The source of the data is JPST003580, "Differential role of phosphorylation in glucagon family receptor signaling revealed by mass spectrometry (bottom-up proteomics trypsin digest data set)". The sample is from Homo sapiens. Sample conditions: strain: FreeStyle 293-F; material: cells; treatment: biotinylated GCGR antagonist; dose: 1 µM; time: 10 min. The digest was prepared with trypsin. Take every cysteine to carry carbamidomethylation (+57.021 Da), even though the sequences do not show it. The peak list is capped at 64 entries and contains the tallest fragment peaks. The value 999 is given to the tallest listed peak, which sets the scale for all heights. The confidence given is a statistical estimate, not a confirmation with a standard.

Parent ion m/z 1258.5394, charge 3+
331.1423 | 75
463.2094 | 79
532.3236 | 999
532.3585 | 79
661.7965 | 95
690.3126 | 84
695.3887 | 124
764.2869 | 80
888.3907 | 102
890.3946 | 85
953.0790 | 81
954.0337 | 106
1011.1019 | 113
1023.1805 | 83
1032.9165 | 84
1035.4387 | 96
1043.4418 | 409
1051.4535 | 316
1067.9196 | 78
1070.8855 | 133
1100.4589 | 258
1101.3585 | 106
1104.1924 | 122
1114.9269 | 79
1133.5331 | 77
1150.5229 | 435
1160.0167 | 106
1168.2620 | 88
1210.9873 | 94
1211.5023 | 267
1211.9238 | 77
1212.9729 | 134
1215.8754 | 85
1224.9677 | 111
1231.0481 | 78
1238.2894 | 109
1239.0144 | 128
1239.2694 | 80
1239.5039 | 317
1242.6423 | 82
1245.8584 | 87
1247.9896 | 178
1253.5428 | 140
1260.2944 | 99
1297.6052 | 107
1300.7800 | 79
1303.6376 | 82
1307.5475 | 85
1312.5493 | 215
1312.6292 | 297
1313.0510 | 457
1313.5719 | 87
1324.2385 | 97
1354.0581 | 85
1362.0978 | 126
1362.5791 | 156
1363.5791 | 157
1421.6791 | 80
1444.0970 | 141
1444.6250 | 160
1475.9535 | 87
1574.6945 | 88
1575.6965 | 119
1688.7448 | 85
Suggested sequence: CVADNTNLYVFGGYNPDYDESGGPDNEDYPLFR
Conf.: 90%
Mods: only the fixed ones | Elemental formula: C166H229N41O59S | Calculated mass: 3772.5900 Da | Precursor mass error: +1.7 ppm | Explained intensity: 45% | Backbone bonds with an ion: 11 of 32 | Protein match: Kelch domain-containing protein 10 (KLHDC10, Q6PID8) | Residues: 97-129 | Species: Homo sapiens | Order taken from the database: C1-A3, D4-L8, G12-Y14, P16-S21, G23-D28, P30-R33
Peaks accounted for:
* 331.14 = b3
* 532.32 = y4
* 661.80 = y11^2
* 690.31 = y12^2
* 695.39 = y5
* 888.39 = b8
* 1043.44 = y18^2
* 1051.45 = b9
* 1100.46 = y19^2
* 1150.52 = b10
* 1239.01 = y22^2
* 1297.61 = b11
* 1312.55 = y23^2
* 1313.05 = y23^2+i
* 1362.10 = y24^2
* 1574.69 = b14
* 1575.70 = b14+i
* 1688.74 = b15